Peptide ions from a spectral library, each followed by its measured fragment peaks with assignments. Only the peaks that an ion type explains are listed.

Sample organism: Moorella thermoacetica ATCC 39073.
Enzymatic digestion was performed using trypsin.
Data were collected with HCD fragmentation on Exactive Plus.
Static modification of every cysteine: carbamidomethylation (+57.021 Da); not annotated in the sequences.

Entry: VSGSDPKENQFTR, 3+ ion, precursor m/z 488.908
101.0714 4 imm(Q)
102.0554 7 imm(E)
112.0877 3 imm(R-NH3)
117.0663 3 internal SG-CO
120.0810 8 imm(F)
145.0608 8 internal SG
158.0924 4 y1-NH3+
159.1129 24 a2+
175.1190 21 y1+
187.1078 16 b2+
226.1205 3 b3-H2O+
226.1550 19 internal PK
232.0933 3 internal SGS
276.1663 5 y2+
347.1195 8 internal SGSD
355.1980 4 internal PKE
423.2380 5 y3+
461.7408 15 y7++
501.2643 4 y8-H2O++
501.7547 8 y8-NH3++
510.2671 100 y8++
551.2973 5 y4+
611.2969 3 y10++
639.8062 15 y11++
665.3358 16 y5+
674.3178 5 y12-H2O++
683.3240 36 y12++
776.3757 5 y6-H2O+
777.3564 3 y6-NH3+
794.3781 36 y6+
922.4767 9 y7+
1019.5287 15 y8+
Estimated confidence: 99%

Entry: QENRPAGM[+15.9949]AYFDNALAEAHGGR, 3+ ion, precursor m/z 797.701
289.1614 22 y3+
301.1133 6 internal DNA
377.1440 7 internal FDN
405.7132 10 y8++
426.2194 22 y4+
441.6931 7 b8-H2O++
442.1906 12 b8-NH3++
450.7019 8 b8++
477.2165 11 b9-H2O++
477.7106 9 b9-NH3++
486.2203 15 b9++
497.2576 37 y5+
511.2250 6 b4-NH3+
528.2507 8 b4+
567.7526 7 b10++
626.2997 43 y6+
679.3186 9 b6-NH3+
680.3129 7 y7-NH3+
689.7943 6 b12-H2O++
696.3412 7 b6+
697.3365 100 y7+
736.3345 10 b7-NH3+
747.3124 7 b13-NH3++
755.8223 7 b13++
782.3369 7 b14-H2O++
782.8294 21 b14-NH3++
791.3382 15 b14++
792.0240 7 parent-NH3+++
810.4202 65 y8+
881.4578 24 y9+
900.4000 7 b8+
907.4371 6 b9-CH4SO+
943.4375 7 a9+
954.4103 14 b9-NH3+
971.4348 19 b9+
995.5010 23 y10+
1070.4993 7 b10-CH4SO+
1110.5275 31 y11+
1117.4635 9 b10-NH3+
1134.4976 16 b10+
1257.5959 23 y12+
Estimated confidence: 99%